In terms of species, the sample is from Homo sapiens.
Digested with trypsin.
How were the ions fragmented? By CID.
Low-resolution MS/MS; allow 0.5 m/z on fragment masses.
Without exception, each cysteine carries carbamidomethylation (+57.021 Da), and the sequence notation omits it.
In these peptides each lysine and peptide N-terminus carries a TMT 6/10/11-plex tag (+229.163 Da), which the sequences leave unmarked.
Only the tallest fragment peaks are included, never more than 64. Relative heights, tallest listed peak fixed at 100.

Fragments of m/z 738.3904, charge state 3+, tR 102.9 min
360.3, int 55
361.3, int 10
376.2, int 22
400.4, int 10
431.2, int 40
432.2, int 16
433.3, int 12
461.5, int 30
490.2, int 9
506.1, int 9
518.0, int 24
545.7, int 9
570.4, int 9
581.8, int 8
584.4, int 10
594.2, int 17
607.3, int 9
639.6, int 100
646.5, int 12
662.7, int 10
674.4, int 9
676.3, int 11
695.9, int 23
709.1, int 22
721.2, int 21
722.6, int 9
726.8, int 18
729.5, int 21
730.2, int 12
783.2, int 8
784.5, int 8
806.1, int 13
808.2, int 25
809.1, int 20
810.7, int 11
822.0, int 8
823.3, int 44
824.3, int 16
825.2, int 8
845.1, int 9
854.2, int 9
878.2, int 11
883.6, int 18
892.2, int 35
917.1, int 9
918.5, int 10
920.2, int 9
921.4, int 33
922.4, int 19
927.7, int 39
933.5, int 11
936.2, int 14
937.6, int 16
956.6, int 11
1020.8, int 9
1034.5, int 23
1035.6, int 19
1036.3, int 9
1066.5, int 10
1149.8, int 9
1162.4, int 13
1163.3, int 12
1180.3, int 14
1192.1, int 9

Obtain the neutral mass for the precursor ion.
2212.149 Da, calculated as (m/z − 1.00728) × 3.

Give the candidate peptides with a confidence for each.
VAFFNILNELNDYAGQR, 0.99

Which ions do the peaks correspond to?
y(3) 360.3, y(3) iso1 361.3, y(4) 431.2, y(4) iso1 432.2, b(6)++ 461.5, y(5) 594.2, b(9)++ 639.6, b(4)-H2O 676.3, b(10)++ 695.9, y(6) 709.1, b(5) 808.2, y(7) 823.3, y(7) iso1 824.3, b(13)++ 892.2, b(6) 921.4, b(6) iso1 922.4, b(14)++ 927.7, y(8) 936.2, b(7) 1034.5, b(7) iso1 1035.6

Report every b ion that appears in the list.
b5, b6, b7, b9, b10, b13 and b14.